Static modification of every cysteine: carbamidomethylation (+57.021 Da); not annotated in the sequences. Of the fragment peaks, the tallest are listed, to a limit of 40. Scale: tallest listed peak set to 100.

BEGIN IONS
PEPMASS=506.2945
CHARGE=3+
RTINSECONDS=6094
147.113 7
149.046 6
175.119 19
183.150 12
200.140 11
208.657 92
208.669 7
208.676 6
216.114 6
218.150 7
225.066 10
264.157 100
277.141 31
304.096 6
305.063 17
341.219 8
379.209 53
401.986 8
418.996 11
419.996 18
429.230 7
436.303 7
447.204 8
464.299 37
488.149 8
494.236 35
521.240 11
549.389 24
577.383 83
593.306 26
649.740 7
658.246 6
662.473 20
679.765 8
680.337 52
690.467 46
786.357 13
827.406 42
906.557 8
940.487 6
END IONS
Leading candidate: RPPLIIFSVDGFR (prob. 0.99)
PTMs: none
Elemental formula: C72H113N19O17
Theoretical neutral mass: 1515.8562 Da
Explained intensity: 52%
Cleavages seen: 8 of 12
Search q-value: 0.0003
Measured neutral mass: 1515.862 Da
Residues whose order the peaks leave open: R1-L4, G11-F12
Peak annotations: 175.119 is y1+; 379.209 is y3+; 494.236 is y4+; 593.306 is y5+; 680.337 is y6+; 827.406 is y7+; 940.487 is y8+; 464.299 is b4+; 577.383 is b5+; 690.467 is b6+; 906.557 is b8-H2O+; 436.303 is a4+; 549.389 is a5+; 662.473 is a6+

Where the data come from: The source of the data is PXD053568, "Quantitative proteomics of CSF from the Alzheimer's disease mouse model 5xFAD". This sample is of Mus musculus origin. Experimental condition: material: cerebrospinal fluid. The protease here was trypsin. Spectra were recorded on Q Exactive HF using HCD fragmentation.